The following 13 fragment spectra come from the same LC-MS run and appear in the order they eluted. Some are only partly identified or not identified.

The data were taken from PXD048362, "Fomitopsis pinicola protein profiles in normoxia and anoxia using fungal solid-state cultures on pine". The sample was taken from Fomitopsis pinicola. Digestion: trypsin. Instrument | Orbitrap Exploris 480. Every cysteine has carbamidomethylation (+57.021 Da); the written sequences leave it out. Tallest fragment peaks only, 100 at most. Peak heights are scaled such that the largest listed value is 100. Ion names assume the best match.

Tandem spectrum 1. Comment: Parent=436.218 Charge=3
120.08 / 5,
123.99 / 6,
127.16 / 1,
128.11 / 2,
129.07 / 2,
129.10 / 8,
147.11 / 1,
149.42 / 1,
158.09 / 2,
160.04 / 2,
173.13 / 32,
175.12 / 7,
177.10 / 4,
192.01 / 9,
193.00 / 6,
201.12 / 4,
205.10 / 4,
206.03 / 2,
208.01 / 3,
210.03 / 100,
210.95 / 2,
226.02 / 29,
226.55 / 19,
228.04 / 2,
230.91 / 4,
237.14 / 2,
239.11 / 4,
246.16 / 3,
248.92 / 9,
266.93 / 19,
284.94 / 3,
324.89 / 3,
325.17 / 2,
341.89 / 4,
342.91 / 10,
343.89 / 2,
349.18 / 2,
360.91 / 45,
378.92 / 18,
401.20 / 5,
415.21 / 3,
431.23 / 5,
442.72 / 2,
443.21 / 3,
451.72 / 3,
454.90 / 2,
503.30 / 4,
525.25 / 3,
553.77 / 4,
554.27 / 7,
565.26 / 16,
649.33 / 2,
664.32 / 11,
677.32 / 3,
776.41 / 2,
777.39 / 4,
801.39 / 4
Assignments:
m/z 120.08: F immonium
m/z 158.09: y1-NH3
m/z 173.13: a2
m/z 175.12: y1
m/z 201.12: b2
m/z 349.18: y3
m/z 401.20: y7 2+
m/z 415.21: b8 2+
m/z 442.72: y8-H2O 2+
m/z 443.21: y8-NH3 2+
m/z 451.72: y8 2+
m/z 525.25: y9 2+
m/z 553.77: y10 2+
m/z 565.26: y5
m/z 664.32: y6
m/z 801.39: y7
Peptide candidates:
  SIGFTHVSESSR, probability 50%
  SLGFTHVSESSR, probability 50%

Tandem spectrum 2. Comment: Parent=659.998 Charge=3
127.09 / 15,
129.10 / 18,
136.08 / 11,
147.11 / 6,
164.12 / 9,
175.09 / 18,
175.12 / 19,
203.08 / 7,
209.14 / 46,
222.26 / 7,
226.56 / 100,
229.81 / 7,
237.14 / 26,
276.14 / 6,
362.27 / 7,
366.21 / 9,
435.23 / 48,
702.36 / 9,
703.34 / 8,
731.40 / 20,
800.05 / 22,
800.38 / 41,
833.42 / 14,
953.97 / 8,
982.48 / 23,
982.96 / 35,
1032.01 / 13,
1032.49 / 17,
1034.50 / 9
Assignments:
m/z 129.10: y1-H2O
m/z 147.11: y1
m/z 175.09: a2
m/z 203.08: b2
m/z 366.21: y6 2+
m/z 702.36: b6
m/z 703.34: y12 2+
m/z 731.40: y6
m/z 953.97: y16 2+
m/z 1034.50: y9
Peptide candidates:
  AMEKLEIEDSTADELRK, probability 90%

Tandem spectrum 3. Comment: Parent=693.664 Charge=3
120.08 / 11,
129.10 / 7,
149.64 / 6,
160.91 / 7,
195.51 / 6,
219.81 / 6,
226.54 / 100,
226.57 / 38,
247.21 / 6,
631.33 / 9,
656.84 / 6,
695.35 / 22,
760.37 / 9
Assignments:
m/z 120.08: F immonium
m/z 129.10: b2 2+
m/z 631.33: y5
m/z 760.37: y6
Peptide candidates:
  KKIDEENFDEAEAQAWR, probability 60%

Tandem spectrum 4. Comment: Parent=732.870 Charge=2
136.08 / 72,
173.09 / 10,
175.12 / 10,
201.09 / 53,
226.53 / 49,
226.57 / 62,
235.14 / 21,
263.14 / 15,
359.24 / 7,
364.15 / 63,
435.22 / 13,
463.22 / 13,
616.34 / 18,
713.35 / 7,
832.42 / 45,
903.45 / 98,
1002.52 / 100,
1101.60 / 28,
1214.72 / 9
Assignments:
m/z 136.08: Y immonium
m/z 173.09: a2
m/z 175.12: y1
m/z 201.09: b2
m/z 235.14: int YV-CO
m/z 263.14: int YV
m/z 359.24: y3
m/z 364.15: b3
m/z 435.22: a4
m/z 463.22: b4
m/z 616.34: y5
m/z 713.35: y6-H2O
m/z 832.42: y7
m/z 903.45: y8
m/z 1002.52: y9
m/z 1101.60: y10
Peptide candidates:
  AEYVVATDEQALR, probability 99%

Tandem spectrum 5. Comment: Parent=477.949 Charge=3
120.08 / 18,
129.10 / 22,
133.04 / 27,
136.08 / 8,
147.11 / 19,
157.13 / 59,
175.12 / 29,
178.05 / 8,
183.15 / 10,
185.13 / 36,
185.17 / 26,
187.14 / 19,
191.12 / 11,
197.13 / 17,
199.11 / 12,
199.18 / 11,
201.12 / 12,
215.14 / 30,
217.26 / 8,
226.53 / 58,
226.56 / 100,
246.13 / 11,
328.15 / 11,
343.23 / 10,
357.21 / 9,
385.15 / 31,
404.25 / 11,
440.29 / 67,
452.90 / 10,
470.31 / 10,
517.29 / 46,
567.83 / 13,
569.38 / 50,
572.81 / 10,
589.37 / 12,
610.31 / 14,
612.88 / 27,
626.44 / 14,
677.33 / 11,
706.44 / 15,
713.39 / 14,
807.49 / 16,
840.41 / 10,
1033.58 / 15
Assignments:
m/z 157.13: a2
m/z 175.12: y1
m/z 185.13: b2
m/z 328.15: int TPE
m/z 404.25: y7 2+
m/z 517.29: y9 2+
m/z 567.83: y10 2+
m/z 569.38: y5
m/z 706.44: y6
m/z 807.49: y7
m/z 1033.58: y9
Peptide candidates:
  ALITPETHPALLR, probability 99%

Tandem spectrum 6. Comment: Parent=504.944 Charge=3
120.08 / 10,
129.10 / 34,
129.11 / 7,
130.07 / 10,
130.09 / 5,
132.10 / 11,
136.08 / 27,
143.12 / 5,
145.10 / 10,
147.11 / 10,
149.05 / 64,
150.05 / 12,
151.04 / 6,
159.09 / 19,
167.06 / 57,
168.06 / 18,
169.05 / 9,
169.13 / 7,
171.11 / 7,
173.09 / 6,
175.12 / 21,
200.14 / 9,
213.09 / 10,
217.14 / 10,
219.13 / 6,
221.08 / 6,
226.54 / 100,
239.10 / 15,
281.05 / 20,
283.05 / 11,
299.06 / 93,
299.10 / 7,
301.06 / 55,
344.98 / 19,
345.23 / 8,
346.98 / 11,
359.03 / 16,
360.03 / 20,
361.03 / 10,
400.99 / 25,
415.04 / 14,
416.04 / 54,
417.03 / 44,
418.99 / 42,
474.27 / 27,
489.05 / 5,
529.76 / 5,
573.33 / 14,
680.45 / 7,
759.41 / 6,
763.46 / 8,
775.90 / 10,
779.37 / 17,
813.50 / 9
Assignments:
m/z 129.11: R immonium
m/z 159.09: W immonium
m/z 175.12: y1
m/z 200.14: b2
m/z 345.23: y3
m/z 474.27: y4
m/z 573.33: y5
m/z 759.41: y6
Peptide candidates:
  AKQITPDWVEAVR, probability 90%

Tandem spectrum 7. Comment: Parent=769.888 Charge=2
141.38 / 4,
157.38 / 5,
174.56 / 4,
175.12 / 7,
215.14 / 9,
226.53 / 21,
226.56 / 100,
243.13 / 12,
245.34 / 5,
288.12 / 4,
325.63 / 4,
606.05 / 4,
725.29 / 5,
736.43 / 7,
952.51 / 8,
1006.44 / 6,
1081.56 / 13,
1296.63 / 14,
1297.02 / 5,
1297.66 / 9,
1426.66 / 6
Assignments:
m/z 175.12: y1
m/z 215.14: a2
m/z 243.13: b2
m/z 736.43: y6
m/z 952.51: y8
m/z 1081.56: y9
m/z 1296.63: y11
Peptide candidates:
  IESQEDTTLSFIR, probability 90%

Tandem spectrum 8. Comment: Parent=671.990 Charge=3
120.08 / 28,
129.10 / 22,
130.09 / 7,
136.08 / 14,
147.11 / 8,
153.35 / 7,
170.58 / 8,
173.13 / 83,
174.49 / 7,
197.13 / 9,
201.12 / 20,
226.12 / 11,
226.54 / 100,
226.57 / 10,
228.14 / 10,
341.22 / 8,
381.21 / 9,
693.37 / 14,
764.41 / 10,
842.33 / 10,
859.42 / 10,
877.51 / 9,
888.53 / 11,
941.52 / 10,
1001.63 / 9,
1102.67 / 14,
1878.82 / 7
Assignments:
m/z 120.08: F immonium
m/z 129.10: y1-H2O
m/z 130.09: y1-NH3
m/z 136.08: Y immonium
m/z 147.11: y1
m/z 173.13: a2
m/z 201.12: b2
m/z 381.21: y3
m/z 859.42: y7
Peptide candidates:
  TVFDGHQQEIYSLDFSK, probability 90%

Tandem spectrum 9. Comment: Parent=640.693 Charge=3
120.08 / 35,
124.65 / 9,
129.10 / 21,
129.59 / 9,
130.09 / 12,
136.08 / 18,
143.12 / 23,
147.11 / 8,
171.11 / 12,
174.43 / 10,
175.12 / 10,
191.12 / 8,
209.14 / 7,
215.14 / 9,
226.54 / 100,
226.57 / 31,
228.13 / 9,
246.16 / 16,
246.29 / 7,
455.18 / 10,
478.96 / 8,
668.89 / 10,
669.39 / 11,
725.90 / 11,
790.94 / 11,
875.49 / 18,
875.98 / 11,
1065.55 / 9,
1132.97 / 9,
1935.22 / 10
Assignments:
m/z 143.12: a2
m/z 171.11: b2
m/z 175.12: y1
m/z 228.13: b3
m/z 246.16: y2
m/z 668.89: y12 2+
m/z 725.90: y13 2+
m/z 875.49: y16 2+
Peptide candidates:
  AVGLENPLRLPQTLGDAR, probability 90%

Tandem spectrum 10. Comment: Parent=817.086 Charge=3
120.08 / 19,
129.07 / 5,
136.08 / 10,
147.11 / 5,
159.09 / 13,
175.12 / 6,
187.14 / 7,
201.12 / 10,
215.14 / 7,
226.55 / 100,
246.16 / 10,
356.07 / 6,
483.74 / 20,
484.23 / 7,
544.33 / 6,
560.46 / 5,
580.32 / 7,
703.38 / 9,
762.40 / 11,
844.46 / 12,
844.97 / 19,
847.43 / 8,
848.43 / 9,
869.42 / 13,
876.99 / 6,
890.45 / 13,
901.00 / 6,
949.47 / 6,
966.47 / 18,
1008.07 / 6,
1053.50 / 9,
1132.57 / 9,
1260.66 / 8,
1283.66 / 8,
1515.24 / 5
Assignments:
m/z 120.08: F immonium
m/z 136.08: Y immonium
m/z 175.12: y1
m/z 246.16: y2
m/z 483.74: y8 2+
m/z 869.42: y7
m/z 966.47: y8
m/z 1053.50: y9
m/z 1283.66: b12
Peptide candidates:
  IFVAIGTHDLDTLSPPFSYEAR, probability 90%

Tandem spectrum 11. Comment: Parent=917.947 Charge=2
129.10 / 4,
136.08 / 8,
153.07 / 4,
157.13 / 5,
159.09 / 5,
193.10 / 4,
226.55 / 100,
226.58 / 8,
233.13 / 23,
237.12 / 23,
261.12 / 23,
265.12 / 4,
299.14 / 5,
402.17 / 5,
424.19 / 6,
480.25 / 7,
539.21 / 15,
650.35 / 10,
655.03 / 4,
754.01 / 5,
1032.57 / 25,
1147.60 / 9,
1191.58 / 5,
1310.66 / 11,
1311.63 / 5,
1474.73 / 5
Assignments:
m/z 129.10: y1-H2O
m/z 136.08: Y immonium
m/z 237.12: a2
m/z 265.12: b2
m/z 424.19: int YPY
m/z 480.25: y4
m/z 539.21: int PYYD
m/z 650.35: y6
m/z 1032.57: y10
m/z 1147.60: y11
m/z 1310.66: y12
Peptide candidates:
  TYPYYDPATIGLAFDK, probability 90%

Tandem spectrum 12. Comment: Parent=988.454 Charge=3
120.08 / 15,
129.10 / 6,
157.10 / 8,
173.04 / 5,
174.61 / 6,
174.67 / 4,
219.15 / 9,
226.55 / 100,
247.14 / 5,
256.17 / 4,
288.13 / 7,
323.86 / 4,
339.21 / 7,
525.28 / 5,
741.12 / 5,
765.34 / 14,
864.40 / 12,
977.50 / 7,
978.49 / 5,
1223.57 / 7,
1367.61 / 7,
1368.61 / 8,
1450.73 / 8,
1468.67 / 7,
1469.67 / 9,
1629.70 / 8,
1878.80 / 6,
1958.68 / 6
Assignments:
m/z 120.08: F immonium
m/z 129.10: a2
m/z 157.10: b2
m/z 256.17: b3
m/z 339.21: b4-H2O
m/z 525.28: b5-H2O
m/z 765.34: y7
m/z 864.40: y8
m/z 977.50: y9
m/z 1223.57: y11
m/z 1367.61: y13
m/z 1368.61: y13 isotope
m/z 1468.67: y14
m/z 1469.67: y14 isotope
Peptide candidates:
  GVVTWLASDASTFCTGSDMLVTGGHHAW, probability 90%

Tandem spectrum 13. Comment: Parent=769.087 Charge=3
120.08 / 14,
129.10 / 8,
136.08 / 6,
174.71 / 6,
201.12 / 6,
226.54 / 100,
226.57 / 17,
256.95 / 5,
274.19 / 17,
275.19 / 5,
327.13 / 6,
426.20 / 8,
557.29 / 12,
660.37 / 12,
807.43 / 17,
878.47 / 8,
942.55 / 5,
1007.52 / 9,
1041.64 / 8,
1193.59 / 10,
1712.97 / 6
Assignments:
m/z 120.08: F immonium
m/z 136.08: Y immonium
m/z 274.19: y2
m/z 660.37: y6
m/z 807.43: y7
m/z 878.47: y8
m/z 942.55: b8
m/z 1007.52: y9
m/z 1041.64: b9
m/z 1193.59: y11
Peptide candidates:
  LKVYEPVLVAGEEAFSAIDVR, probability 90%